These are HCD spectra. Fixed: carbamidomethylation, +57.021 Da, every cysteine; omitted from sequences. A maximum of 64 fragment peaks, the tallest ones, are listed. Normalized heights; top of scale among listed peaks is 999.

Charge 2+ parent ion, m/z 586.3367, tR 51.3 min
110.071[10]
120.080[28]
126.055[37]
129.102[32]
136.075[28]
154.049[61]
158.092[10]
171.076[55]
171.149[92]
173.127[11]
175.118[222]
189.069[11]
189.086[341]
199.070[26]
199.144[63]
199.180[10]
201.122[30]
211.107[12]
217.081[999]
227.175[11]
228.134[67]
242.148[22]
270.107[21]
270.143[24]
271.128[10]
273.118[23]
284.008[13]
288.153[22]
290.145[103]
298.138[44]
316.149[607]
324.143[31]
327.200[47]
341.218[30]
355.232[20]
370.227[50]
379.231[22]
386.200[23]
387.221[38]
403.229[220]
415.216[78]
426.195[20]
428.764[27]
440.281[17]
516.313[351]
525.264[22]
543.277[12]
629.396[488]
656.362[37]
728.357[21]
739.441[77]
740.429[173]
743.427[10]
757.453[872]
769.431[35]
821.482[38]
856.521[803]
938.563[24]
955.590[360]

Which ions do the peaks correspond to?
- y1 +R, 175.118
- y2 +D, 290.145
- y3 +L, 403.229
- y4 +L, 516.313
- y5 +L, 629.396
- y6 +Q, 757.453
- y6^2, 379.231
- y7 +V, 856.521
- y7^2, 428.764
- y8 +V, 955.590
- b2 +SE, 217.081
- b3 +V, 316.149
- b4 +V, 415.216
- b5 +Q, 543.277
- b6 +L, 656.362
- y1-NH3, 158.092
- y2-NH3, 273.118
- y3-NH3, 386.200
- y6-H2O, 739.441
- y6-NH3, 740.429
- y6-H2O^2, 370.227
- y8-NH3, 938.563
- b2-H2O, 199.070
- b3-H2O, 298.138
- b5-H2O, 525.264
- a2, 189.086
- a3, 288.153
- a4, 387.221
- internal VV-CO, 171.149
- internal VV, 199.144
- internal LL-CO, 199.180
- internal LL, 227.175
- internal VQ, 228.134
- internal QL, 242.148
- internal VVQ, 327.200
- internal VQL, 341.218
- internal QLL, 355.232

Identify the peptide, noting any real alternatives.
SEVVQLLLDR
Assignment confidence: 99%
Could also be: none

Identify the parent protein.
POTE ankyrin domain family member B2 (POTEB2, H3BUK9), residues 149 to 158 (other genes whose proteins hold it: 4).

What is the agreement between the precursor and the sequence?
m/z calculated: 586.3377. Resulting error: -1.7 ppm.

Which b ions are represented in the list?
b2, b3, b4, b5 and b6.

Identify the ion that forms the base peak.
The m/z 217.081 peak is b2, meaning the first 2 residues (SE), charge 1+.